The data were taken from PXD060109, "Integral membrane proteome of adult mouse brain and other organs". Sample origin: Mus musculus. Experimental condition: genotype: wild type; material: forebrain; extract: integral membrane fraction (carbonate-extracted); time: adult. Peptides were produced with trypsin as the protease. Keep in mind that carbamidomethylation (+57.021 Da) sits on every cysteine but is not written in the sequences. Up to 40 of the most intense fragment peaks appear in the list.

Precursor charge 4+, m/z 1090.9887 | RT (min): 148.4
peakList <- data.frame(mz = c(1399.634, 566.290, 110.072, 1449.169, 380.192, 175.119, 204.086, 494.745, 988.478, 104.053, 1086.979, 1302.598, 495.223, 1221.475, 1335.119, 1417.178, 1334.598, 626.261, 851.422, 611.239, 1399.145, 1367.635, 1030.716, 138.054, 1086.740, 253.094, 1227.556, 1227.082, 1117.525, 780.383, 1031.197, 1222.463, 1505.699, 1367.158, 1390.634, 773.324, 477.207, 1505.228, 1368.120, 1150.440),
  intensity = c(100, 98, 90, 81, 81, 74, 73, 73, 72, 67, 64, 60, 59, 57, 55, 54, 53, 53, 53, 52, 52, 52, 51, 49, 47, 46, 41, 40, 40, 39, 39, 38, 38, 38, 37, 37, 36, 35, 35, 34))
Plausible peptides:
1) ELHDMFMDMAMLVESQGEM(ox)IDRIEYNVEHAVDYVER 0.90
PTMs: oxidation on M19
Chemical formula: C186H286N48O63S5
Bond coverage: 17 of 35
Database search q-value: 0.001
Protein: Syntaxin-1A (Stx1a, O35526)
Position in protein: 211-246
Taxon: Mus musculus
Observed mass: 4359.926 Da
Order not shown by the fragments: E1-H3, M7-M9, L12-V13, S15-Q16, G17-V27, Y33-E35
Peak identities: 175.119 is y1 | 566.290 is y4 | 780.383 is y6 | 851.422 is y7 | 988.478 is y8 | 494.745 is y8++ | 1117.525 is y9 | 1227.082 is y20++ | 1334.598 is y22++ | 1399.145 is y23++ | 1505.228 is y25++ | 380.192 is b3 | 495.223 is b4 | 626.261 is b5 | 773.324 is b6 | 1150.440 is b9 | 1221.475 is b10 | 611.239 is b10++ | 1227.556 is b31+++ | 1390.634 is y23-NH3++ | 477.207 is b4-H2O | 1086.740 is precursor-NH3++++ | 253.094 is HD internal | 104.053 is Imm-M | 110.072 is Imm-H